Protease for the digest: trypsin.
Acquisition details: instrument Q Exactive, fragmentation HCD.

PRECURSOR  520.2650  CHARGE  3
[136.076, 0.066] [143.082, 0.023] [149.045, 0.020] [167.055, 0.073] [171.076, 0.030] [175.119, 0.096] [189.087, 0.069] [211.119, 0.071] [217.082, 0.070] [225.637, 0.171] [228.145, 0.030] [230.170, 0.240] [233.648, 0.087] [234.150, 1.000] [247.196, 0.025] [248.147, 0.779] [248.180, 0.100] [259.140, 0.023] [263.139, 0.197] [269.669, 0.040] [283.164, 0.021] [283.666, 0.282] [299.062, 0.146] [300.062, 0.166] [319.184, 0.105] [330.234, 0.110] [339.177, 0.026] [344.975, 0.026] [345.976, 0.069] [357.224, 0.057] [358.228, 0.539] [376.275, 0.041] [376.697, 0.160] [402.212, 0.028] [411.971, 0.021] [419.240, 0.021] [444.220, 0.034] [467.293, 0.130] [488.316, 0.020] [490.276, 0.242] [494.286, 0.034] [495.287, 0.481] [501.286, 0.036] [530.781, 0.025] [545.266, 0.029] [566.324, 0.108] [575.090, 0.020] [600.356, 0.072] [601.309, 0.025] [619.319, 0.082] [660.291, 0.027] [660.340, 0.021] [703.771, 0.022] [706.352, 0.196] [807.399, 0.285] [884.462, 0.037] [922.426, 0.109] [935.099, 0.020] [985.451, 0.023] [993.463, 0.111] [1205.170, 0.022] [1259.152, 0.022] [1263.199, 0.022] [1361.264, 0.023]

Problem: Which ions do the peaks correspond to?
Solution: {"143.08": "int AA", "171.08": "int TS-H2O", "189.09": "int TS", "217.08": "int DT", "228.15": "int AR", "230.17": "whole tag", "248.15": "b2++", "263.14": "y2", "283.67": "b3++", "319.18": "b4++", "330.23": "a1", "358.23": "b1", "376.70": "b5++", "402.21": "y3-NH3", "419.24": "y3", "444.22": "int SEAR", "467.29": "a2", "490.28": "y4", "495.29": "b2", "566.32": "b3", "601.31": "y5-H2O", "619.32": "y5", "706.35": "y6", "807.40": "y7", "922.43": "y8", "993.46": "y9"}

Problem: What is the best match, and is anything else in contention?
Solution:
- [+229.1629]-QHAADTSEARPF	very high

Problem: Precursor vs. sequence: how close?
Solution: The expected m/z is 520.2652, making the error -0.4 ppm.

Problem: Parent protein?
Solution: SPATS2-like protein (SPATS2L, Q9NUQ6), residues 512 to 523.

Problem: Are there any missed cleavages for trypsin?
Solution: No missed sites.

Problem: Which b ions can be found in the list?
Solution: b1, b2, b3, b4 and b5.